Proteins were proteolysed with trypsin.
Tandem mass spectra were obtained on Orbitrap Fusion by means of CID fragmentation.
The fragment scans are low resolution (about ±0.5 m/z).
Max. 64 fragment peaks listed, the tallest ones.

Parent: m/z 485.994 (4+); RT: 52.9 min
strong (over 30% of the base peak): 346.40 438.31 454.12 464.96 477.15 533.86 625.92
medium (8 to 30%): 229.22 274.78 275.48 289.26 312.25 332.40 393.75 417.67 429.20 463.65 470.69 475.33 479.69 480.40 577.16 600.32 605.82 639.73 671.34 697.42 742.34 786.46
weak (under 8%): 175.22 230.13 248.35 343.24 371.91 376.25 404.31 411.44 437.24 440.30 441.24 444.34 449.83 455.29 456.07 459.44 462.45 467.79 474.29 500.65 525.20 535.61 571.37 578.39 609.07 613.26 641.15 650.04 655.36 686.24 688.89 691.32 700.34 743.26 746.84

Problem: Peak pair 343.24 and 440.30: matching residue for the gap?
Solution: Spacing 97.06 -> proline (P), residue mass 97.05.

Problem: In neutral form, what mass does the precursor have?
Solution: A neutral mass of 1939.947 Da follows from (m/z − 1.00728) × 4.

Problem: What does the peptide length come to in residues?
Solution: A total of 14 residues.

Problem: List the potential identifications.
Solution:
1) [+229.1629]-LPHNPYDPDDVHHR, 0.99

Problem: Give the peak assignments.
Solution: 625.92 -> y10++ | 438.31 -> y7++ | 346.40 -> b4++ | 533.86 -> b7++ or y13+++ | 697.42 -> b10++ | 742.34 -> y12-H2O++ | 417.67 -> y10+++ | 274.78 -> y4++ | 577.16 -> y9++ or b3 | 332.40 -> y5++ | 289.26 -> b3++ | 312.25 -> y2 | 639.73 -> b9++ | 343.24 -> b1 | 691.32 -> b4 | 440.30 -> b2 | 746.84 -> b11++ | 175.22 -> y1

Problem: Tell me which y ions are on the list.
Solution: y1, y2, y4, y5, y7 and y10.

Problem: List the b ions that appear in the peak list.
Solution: b1, b2, b3, b4, b9, b10 and b11.